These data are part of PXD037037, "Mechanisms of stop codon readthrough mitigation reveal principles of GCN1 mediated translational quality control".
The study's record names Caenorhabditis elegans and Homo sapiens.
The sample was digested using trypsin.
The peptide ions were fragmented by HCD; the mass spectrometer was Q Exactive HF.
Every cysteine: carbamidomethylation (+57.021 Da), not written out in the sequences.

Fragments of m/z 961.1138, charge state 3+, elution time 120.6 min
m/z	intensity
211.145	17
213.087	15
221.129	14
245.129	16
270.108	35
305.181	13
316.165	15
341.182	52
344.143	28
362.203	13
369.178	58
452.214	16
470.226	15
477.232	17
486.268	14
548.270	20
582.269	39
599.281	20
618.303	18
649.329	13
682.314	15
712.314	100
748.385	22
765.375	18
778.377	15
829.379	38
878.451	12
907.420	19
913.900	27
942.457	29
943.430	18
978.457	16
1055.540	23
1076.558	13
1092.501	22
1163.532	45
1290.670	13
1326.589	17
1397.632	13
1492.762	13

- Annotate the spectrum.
  y3+: 305.18
y6+: 682.31
y7+: 829.38
y8+: 942.46
y9+: 1055.54
b4+: 486.27
b5+: 649.33
b6+: 778.38
b7+: 907.42
b8+: 978.46
b9+: 1092.50
b10+: 1163.53
b10++: 582.27
b11+: 1326.59
b12+: 1397.63
b16++: 913.90
y7-CH4SO+: 765.38
y17-H2O++: 943.43
b5-H2O++: 316.17

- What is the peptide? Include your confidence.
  {"RTVEYEEANAYAEDNALLFM[+15.9949]ETSAK": "firm"}

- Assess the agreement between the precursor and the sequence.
  Calculated m/z: 961.1114; error: +2.5 ppm.

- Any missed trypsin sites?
  The chain stayed uncut after R1, which makes 1.